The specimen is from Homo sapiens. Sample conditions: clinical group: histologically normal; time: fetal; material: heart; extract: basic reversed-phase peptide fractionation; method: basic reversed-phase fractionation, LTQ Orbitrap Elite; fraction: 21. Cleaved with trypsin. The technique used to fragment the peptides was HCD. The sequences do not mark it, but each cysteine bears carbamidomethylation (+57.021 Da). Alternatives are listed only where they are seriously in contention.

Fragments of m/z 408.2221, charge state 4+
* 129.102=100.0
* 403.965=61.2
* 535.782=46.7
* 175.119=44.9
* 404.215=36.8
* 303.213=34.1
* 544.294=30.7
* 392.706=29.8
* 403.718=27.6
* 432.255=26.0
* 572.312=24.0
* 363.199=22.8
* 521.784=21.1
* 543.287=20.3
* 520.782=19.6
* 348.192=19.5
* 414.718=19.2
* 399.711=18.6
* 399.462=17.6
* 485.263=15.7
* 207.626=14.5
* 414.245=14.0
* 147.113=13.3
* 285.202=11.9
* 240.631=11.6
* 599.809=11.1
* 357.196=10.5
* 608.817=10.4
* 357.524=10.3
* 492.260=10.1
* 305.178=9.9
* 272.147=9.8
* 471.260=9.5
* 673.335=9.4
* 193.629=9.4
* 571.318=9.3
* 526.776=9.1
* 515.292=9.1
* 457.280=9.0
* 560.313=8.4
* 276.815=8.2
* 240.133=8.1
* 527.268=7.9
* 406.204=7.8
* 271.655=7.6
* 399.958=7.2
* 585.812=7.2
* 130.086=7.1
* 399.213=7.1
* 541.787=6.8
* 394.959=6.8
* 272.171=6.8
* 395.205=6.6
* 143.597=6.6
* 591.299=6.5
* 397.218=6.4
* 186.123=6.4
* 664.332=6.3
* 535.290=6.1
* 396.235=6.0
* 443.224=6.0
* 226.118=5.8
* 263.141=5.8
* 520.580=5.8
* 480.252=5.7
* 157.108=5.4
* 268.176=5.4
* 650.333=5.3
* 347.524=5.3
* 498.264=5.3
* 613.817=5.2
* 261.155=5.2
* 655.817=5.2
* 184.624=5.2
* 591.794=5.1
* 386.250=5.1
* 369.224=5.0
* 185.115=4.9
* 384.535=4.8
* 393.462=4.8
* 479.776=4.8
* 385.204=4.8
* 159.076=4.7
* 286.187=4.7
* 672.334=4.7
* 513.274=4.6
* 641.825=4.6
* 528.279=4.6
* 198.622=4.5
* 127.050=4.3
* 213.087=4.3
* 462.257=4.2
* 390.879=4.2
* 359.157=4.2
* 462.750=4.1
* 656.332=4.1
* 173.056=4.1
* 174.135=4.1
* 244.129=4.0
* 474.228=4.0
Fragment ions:
- 175.119: y1 +R
- 303.213: y2 +K
- 432.255: y3 +E
- 560.313: y4 +Q
- 479.776: y7++ +RLE
- 544.294: y8++ +E
- 363.199: y8+++
- 608.817: y9++ +E
- 673.335: y10++ +E
- 285.202: b2 +RK
- 414.245: b3 +E
- 207.626: b3++
- 543.287: b4 +E
- 272.147: b4++
- 672.334: b5 +E
- 414.718: b6++ +R
- 276.815: b6+++
- 471.260: b7++ +L
- 535.782: b8++ +E
- 357.524: b8+++
- 599.809: b9++ +Q
- 664.332: b10++ +E
- 443.224: b10+++
- 157.108: y1-H2O
- 286.187: y2-NH3
- 143.597: y2-NH3++
- 271.655: y4-H2O++
- 535.290: y8-H2O++
- 268.176: b2-NH3
- 396.235: b3-H2O
- 397.218: b3-NH3
- 198.622: b3-H2O++
- 263.141: b4-H2O++
- 406.204: b6-NH3++
- 462.257: b7-H2O++
- 462.750: b7-NH3++
- 526.776: b8-H2O++
- 527.268: b8-NH3++
- 591.299: b9-NH3++
- 655.817: b10-NH3++
- 386.250: a3
- 515.292: a4
- 403.718: prec-H2O++++
- 403.965: prec-NH3++++
- 528.279: internal EERL
- 404.215: prec-NH3++++ isotope
Best candidate: RKEEERLEQEKR
Confidence in the match: very high, 99%
Modified residues: none
Chemical formula: C66H116N24O24
Calculated mass: 1628.8594 Da
Error: -0.1 ppm
Matched intensity: 54%
Protein match: Eukaryotic translation initiation factor 5B (EIF5B, O60841)
Measured neutral mass: 1628.859 Da
Order taken from the database: R1-K2